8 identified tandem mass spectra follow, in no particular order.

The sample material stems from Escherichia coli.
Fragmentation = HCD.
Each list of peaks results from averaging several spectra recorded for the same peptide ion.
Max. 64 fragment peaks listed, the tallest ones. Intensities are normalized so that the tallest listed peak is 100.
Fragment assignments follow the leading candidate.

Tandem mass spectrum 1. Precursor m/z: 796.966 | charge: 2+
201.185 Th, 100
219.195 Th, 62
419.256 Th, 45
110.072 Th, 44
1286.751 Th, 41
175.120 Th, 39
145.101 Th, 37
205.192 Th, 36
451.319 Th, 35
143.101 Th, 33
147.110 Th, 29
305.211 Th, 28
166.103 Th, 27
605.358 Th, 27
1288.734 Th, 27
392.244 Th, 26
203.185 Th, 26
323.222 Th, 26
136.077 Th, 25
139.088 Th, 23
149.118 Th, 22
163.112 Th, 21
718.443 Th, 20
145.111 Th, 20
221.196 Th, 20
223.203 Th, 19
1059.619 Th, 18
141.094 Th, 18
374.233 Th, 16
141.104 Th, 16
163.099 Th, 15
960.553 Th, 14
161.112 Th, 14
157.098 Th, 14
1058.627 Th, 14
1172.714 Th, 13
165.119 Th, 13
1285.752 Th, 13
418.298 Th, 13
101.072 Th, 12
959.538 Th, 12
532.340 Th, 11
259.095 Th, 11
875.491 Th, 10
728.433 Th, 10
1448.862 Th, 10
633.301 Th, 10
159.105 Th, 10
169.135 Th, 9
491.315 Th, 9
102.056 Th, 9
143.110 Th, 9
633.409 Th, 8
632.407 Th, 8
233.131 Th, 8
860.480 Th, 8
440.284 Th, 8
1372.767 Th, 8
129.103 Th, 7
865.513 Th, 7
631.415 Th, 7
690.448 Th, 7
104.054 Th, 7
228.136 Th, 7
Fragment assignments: 451.319 is y(1) +K[+304.2054]; 728.433 is y(4) +GGY; 875.491 is y(5) +F; 392.244 is b(1) +[+304.2054]-S; 491.315 is b(2) +V; 605.358 is b(3) +N; 718.443 is b(4) +I; 865.513 is b(5) +F; 690.448 is a(4); 136.077 is imm. Y; 305.211 is cleaved tag
Rank 1: [+304.2054]-SVNIFGGYK[+304.2054]
Probability: 0.90
Other possibilities: nothing close

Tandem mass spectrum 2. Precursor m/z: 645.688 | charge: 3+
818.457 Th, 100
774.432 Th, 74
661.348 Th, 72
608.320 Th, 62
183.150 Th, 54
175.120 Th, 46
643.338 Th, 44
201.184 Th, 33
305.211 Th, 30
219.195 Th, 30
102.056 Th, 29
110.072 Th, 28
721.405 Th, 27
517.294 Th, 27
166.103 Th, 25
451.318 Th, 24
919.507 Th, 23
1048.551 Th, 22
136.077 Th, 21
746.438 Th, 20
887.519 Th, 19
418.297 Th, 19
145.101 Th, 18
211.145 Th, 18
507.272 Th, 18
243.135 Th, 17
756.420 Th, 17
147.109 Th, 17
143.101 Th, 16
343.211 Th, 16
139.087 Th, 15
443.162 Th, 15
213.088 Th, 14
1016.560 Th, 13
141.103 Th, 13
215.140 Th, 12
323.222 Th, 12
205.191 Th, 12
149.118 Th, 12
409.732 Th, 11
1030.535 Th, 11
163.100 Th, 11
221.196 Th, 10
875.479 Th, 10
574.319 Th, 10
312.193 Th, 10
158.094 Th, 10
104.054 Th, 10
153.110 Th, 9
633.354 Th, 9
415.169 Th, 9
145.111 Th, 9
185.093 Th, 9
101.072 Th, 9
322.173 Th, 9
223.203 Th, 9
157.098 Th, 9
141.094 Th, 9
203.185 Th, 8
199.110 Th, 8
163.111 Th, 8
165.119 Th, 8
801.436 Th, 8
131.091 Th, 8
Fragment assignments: 175.120 is y(1) +R; 507.272 is y(4) +ANF; 608.320 is y(5) +T; 721.405 is y(6) +I; 818.457 is y(7) +P; 409.732 is y(7)²⁺; 919.507 is y(8) +T; 1048.551 is y(9) +E; 517.294 is b(2) +[+304.2054]-PD; 574.319 is b(3) +G; 661.348 is b(4) +S; 774.432 is b(5) +I; 887.519 is b(6) +I; 1016.560 is b(7) +E; 158.094 is y(1)-NH3; 801.436 is y(7)-NH3; 1030.535 is y(9)-H2O; 643.338 is b(4)-H2O; 756.420 is b(5)-H2O; 633.354 is a(4); 746.438 is a(5); 183.150 is PI-CO internal; 199.110 is TP internal; 211.145 is PI internal; 215.140 is IT internal; 243.135 is IE internal; 312.193 is TPI internal; 102.056 is imm. E; 305.211 is cleaved tag
Rank 1: [+304.2054]-PDGSIIETPITANFR
Probability: 0.99
Other possibilities: nothing close

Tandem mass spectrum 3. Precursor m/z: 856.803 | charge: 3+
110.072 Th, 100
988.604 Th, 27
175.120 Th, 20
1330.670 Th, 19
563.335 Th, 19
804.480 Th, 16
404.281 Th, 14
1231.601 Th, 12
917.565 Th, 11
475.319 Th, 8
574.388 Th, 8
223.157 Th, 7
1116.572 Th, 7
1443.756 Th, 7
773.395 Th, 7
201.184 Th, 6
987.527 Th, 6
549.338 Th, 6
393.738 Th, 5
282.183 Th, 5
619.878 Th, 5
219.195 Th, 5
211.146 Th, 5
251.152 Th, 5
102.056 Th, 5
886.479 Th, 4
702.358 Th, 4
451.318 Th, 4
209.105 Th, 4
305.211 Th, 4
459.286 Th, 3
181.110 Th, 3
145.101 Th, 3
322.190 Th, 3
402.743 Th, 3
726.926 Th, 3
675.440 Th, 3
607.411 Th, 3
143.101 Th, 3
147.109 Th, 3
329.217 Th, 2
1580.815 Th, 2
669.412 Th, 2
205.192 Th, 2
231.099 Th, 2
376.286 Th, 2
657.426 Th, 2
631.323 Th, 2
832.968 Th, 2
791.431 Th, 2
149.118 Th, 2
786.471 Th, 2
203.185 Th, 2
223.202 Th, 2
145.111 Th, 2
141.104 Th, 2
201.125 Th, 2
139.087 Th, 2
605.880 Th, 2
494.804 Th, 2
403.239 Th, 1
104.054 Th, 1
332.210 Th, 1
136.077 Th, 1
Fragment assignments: 175.120 is y(1) +R; 631.323 is y(5); 702.358 is y(6) +A; 773.395 is y(7) +A; 886.479 is y(8) +L; 987.527 is y(9) +T; 1116.572 is y(10) +E; 1231.601 is y(11) +D; 1330.670 is y(12) +V; 1443.756 is y(13) +I; 1580.815 is y(14) +H; 404.281 is b(1) +[+304.2054]-V; 475.319 is b(2) +A; 574.388 is b(3) +V; 675.440 is b(4) +T; 804.480 is b(5) +E; 917.565 is b(6) +L; 988.604 is b(7) +A; 563.335 is b(8)²⁺ +H; 619.878 is b(9)²⁺ +I; 669.412 is b(10)²⁺ +V; 726.926 is b(11)²⁺ +D; 657.426 is b(4)-H2O; 786.471 is b(5)-H2O; 832.968 is b(13)-H2O²⁺; 376.286 is a(1); 181.110 is AH-CO internal; 201.125 is VT internal; 209.105 is AH internal; 223.157 is HI-CO internal; 231.099 is TE internal; 251.152 is HI internal; 322.190 is LAH internal; 102.056 is imm. E; 110.072 is imm. H; 305.211 is cleaved tag
Rank 1: [+304.2054]-VAVTELAHIVDETLAANNLDR
Probability: 0.99
Other possibilities: nothing close

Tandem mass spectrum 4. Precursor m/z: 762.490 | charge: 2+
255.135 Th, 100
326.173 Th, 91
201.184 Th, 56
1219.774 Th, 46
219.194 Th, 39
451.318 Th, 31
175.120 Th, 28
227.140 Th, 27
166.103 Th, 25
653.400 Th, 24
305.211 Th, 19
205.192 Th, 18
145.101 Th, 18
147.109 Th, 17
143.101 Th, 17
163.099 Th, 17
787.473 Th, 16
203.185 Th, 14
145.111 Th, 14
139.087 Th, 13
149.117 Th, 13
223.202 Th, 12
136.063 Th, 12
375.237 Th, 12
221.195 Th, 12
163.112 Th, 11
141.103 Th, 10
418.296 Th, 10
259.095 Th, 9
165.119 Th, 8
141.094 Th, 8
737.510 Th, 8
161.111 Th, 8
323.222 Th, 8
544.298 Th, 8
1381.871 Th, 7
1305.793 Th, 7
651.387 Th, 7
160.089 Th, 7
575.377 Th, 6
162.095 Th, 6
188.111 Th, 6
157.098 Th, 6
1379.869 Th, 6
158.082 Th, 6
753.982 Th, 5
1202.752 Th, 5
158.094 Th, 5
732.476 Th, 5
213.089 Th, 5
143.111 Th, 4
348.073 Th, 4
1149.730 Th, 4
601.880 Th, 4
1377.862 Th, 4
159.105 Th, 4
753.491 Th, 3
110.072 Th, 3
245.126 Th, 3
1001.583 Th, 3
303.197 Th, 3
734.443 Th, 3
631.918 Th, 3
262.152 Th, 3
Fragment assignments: 175.120 is y(1) +R; 262.152 is y(2) +S; 375.237 is y(3) +L; 787.473 is y(7); 737.510 is b(1) +[+304.2054]-K[+304.2054]; 1149.730 is b(5); 575.377 is b(5)²⁺; 631.918 is b(6)²⁺ +L; 158.094 is y(1)-NH3; 245.126 is y(2)-NH3; 753.491 is precursor-H2O²⁺; 753.982 is precursor-NH3²⁺; 305.211 is cleaved tag
Rank 1: [+304.2054]-K[+304.2054]GIIELSR
Probability: 0.90
Other possibilities: nothing close

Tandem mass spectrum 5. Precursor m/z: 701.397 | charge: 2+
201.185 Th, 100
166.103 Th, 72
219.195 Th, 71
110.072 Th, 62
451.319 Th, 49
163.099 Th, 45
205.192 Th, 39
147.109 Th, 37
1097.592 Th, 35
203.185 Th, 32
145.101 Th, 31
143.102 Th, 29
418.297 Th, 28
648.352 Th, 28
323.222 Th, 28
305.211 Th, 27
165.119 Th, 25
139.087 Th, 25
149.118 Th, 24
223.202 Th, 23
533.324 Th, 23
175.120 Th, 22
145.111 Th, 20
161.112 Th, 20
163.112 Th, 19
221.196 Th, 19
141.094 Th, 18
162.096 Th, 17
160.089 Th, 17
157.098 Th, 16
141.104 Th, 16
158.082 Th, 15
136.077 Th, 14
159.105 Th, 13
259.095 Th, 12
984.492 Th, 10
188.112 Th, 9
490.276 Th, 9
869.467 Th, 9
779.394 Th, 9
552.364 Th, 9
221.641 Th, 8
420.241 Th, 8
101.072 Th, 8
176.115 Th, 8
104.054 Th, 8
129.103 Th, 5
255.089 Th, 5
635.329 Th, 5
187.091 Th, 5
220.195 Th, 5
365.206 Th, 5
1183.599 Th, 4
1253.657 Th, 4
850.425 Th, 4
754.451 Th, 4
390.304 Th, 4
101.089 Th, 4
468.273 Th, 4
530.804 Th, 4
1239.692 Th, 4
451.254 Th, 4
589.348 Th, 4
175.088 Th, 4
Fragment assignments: 451.319 is y(1) +K[+304.2054]; 552.364 is y(2) +T; 754.451 is y(4) +MA; 869.467 is y(5) +N[+0.9840]; 984.492 is y(6) +D; 418.297 is b(1) +[+304.2054]-L; 533.324 is b(2) +D; 648.352 is b(3) +N[+0.9840]; 779.394 is b(4) +M; 850.425 is b(5) +A; 390.304 is a(1); 104.054 is imm. M; 305.211 is cleaved tag
Rank 1: [+304.2054]-LDN[+0.9840]MATK[+304.2054]
Probability: 0.90
Other possibilities: nothing close

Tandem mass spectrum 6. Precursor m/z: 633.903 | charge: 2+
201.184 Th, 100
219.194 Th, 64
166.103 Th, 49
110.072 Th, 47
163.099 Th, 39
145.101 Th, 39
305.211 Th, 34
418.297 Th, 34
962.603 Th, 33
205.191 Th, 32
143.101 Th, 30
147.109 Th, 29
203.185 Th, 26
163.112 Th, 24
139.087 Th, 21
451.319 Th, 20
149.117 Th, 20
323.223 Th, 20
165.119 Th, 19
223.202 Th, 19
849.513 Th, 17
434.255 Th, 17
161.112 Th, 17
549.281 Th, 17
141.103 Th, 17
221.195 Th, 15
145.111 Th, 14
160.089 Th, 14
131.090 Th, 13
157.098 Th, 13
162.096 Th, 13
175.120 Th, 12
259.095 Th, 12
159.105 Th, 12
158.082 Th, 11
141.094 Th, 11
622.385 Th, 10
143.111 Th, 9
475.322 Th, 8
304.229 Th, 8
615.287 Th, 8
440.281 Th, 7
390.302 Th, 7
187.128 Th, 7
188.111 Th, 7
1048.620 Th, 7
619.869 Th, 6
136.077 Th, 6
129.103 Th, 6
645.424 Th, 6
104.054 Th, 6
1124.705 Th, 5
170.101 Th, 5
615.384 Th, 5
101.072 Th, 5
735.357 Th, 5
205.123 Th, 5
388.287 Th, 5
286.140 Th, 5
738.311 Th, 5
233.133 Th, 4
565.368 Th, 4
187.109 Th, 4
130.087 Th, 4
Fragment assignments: 451.319 is y(1) +K[+304.2054]; 565.368 is y(3) +GG; 622.385 is y(4) +G; 849.513 is y(7) +GGL; 418.297 is b(1) +[+304.2054]-L; 475.322 is b(2) +G; 645.424 is b(4) +GL; 390.302 is a(1); 305.211 is cleaved tag
Rank 1: [+304.2054]-LGGLGGGK[+304.2054]
Probability: 0.90
Other possibilities: nothing close

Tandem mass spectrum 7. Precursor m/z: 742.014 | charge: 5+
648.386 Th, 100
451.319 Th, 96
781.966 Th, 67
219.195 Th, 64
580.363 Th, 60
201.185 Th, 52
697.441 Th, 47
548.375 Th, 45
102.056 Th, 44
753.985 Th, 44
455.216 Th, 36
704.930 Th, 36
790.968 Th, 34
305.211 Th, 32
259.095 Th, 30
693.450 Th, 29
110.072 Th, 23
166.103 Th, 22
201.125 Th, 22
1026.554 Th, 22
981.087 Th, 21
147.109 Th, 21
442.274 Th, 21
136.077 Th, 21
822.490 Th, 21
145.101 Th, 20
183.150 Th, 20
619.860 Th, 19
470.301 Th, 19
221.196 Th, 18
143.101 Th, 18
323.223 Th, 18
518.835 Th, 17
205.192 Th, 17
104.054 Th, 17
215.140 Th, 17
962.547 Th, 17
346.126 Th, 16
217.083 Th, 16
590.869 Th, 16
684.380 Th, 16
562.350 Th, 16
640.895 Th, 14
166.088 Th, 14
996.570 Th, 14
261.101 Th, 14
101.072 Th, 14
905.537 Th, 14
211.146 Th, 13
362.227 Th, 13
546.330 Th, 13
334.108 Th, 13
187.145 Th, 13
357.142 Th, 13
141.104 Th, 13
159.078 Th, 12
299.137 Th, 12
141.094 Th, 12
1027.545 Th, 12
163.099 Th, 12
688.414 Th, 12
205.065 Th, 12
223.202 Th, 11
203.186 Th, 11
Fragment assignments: 451.319 is y(1) +K[+304.2054]; 580.363 is y(2) +E; 693.450 is y(3) +L; 822.490 is y(4) +E; 1026.554 is y(6) +GM[+15.9949]; 470.301 is b(3)²⁺ +[+304.2054]-K[+304.2054]AM; 590.869 is b(5)²⁺ +LQ; 648.386 is b(6)²⁺ +D; 704.930 is b(7)²⁺ +I; 790.968 is b(9)²⁺ +AT; 562.350 is y(2)-H2O; 905.537 is y(5)-CH4SO; 962.547 is y(6)-CH4SO; 781.966 is b(9)-H2O²⁺; 996.570 is b(14)-H2O²⁺; 334.108 is GM[+15.9949]E internal; 346.126 is SEE internal; 101.072 is imm. Q; 102.056 is imm. E; 104.054 is imm. M; 305.211 is cleaved tag; 1027.545 is y(6) M+1
Rank 1: [+304.2054]-K[+304.2054]AMLQDIATLTGGTVISEEIGM[+15.9949]ELEK[+304.2054]
Probability: 0.90
Other possibilities: nothing close

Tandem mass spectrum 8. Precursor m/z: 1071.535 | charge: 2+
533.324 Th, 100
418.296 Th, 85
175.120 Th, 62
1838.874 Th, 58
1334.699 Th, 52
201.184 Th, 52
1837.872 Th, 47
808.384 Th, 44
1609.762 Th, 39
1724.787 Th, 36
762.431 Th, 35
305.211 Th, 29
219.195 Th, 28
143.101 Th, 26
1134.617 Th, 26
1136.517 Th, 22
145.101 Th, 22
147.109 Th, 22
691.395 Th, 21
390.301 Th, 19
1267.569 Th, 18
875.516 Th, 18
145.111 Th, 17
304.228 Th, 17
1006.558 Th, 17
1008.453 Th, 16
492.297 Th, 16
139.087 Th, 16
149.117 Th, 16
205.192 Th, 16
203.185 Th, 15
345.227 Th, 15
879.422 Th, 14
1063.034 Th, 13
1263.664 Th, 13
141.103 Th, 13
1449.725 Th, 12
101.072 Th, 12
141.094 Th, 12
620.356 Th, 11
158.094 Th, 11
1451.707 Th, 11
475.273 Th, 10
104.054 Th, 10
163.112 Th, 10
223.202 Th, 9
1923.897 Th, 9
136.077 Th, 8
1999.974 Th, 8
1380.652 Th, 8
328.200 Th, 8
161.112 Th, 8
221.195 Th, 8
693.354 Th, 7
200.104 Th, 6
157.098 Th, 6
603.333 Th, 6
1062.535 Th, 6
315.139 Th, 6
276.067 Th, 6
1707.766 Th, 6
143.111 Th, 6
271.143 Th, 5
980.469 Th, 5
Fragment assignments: 175.120 is y(1) +R; 345.227 is y(3) +GL; 492.297 is y(4) +F; 620.356 is y(5) +Q; 691.395 is y(6) +A; 762.431 is y(7) +A; 875.516 is y(8) +I; 1006.558 is y(9) +M; 1134.617 is y(10) +Q; 1263.664 is y(11) +E; 1334.699 is y(12) +A; 1449.725 is y(13) +D; 1609.762 is y(14) +C[+57.0215]; 1724.787 is y(15) +D; 418.296 is b(1) +[+304.2054]-L; 533.324 is b(2) +D; 693.354 is b(3) +C[+57.0215]; 808.384 is b(4) +D; 879.422 is b(5) +A; 1136.517 is b(7) +EQ; 1267.569 is b(8) +M; 1380.652 is b(9) +I; 158.094 is y(1)-NH3; 328.200 is y(3)-NH3; 475.273 is y(4)-NH3; 603.333 is y(5)-NH3; 1707.766 is y(15)-NH3; 390.301 is a(1); 1062.535 is precursor-H2O²⁺; 1063.034 is precursor-NH3²⁺; 200.104 is AQ internal; 271.143 is AAQ internal; 276.067 is DC[+57.0215] internal; 101.072 is imm. Q; 104.054 is imm. M; 305.211 is cleaved tag
Rank 1: [+304.2054]-LDC[+57.0215]DAEQMIAAQFGLR
Probability: 0.99
Other possibilities: nothing close